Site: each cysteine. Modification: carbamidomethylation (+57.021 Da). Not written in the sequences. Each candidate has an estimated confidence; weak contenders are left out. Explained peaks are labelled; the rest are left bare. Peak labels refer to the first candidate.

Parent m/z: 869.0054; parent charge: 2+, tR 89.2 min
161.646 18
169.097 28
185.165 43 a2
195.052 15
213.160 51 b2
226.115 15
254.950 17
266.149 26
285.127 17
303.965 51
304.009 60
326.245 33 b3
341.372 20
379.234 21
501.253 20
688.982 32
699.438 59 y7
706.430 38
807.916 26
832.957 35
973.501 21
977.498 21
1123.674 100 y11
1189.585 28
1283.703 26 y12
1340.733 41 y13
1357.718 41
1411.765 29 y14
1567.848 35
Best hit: IVLAGCPEVVGPTLLAK
Estimated confidence: 0.90
Lower-ranked matches: none
Modifications: only the fixed ones | Monoisotopic mass: 1735.9906 Da | Mass error: +3.2 ppm | Bonds covered: 6 of 16 | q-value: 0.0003 | Observed mass: 1735.996 Da | Residues the ladder does not order: I1-V2, P7-V10, G11-K17

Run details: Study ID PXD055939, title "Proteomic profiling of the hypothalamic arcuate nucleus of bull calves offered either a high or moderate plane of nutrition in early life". The sample was obtained from Bos taurus. The sample: material: hypothalamic arcuate nucleus. Cleavage enzyme: trypsin. MS2 spectra: HCD, acquired on Q Exactive HF.